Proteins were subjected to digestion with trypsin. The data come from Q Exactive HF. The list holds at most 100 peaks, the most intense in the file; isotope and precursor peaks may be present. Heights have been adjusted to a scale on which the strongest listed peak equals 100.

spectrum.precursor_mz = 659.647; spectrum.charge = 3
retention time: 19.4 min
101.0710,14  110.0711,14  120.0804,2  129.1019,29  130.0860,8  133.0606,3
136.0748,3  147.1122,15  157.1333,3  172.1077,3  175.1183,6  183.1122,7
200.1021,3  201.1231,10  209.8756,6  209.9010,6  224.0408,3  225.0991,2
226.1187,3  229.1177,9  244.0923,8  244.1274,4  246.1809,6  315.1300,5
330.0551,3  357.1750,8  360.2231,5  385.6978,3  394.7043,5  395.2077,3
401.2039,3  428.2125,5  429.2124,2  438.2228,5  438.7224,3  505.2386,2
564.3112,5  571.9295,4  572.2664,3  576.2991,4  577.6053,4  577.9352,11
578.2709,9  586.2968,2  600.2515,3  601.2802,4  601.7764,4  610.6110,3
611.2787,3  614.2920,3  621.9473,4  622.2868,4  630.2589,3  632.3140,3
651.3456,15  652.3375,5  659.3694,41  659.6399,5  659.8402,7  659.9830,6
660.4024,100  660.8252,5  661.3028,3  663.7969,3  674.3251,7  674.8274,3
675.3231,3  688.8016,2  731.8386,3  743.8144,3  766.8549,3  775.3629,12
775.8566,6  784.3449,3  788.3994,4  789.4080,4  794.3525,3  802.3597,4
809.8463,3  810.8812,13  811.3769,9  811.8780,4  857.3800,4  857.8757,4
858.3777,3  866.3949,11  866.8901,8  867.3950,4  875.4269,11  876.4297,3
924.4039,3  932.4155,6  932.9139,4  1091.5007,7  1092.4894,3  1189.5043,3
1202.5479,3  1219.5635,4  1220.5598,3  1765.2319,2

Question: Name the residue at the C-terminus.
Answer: K (lysine).

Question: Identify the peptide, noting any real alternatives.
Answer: LDQASDKQSESHSGFNVK - 99%

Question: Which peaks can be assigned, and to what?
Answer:
101.0710,imm. Q
110.0711,imm. H
120.0804,imm. F
129.1019,y(1)-H2O
130.0860,y(1)-NH3
147.1122,y(1)
172.1077,internal QA-CO
200.1021,internal QA
201.1231,a(2)
225.0991,internal SH
229.1177,b(2)
244.0923,internal DQ
244.1274,internal DK
246.1809,y(2)
315.1300,internal DQA
357.1750,b(3)
360.2231,y(3)
385.6978,y(7)-H2O 2+
394.7043,y(7) 2+
395.2077,y(7) 2+ iso1
428.2125,b(4)
429.2124,b(4) iso1
438.2228,y(8) 2+
438.7224,y(8) 2+ iso1
564.3112,y(5)
601.2802,y(11)-H2O 2+
601.7764,y(11)-H2O 2+ iso1
621.9473,y(17) 3+
622.2868,y(17) 3+ iso1
651.3456,y(6)
663.7969,b(12) 2+
674.3251,y(12) 2+
674.8274,y(12) 2+ iso1
675.3231,y(12) 2+ iso2
731.8386,y(13) 2+
766.8549,y(14)-NH3 2+
775.3629,y(14) 2+
788.3994,y(7)
789.4080,y(7) iso1
802.3597,y(15)-NH3 2+
810.8812,y(15) 2+
811.3769,y(15) 2+ iso1
811.8780,y(15) 2+ iso2
857.3800,b(16)-H2O 2+
857.8757,b(16)-H2O 2+ iso1
858.3777,b(16)-H2O 2+ iso2
875.4269,y(8)
876.4297,y(8) iso1
932.4155,y(17) 2+
932.9139,y(17) 2+ iso1
1091.5007,y(10)
1202.5479,y(11)-NH3
1219.5635,y(11)
1220.5598,y(11) iso1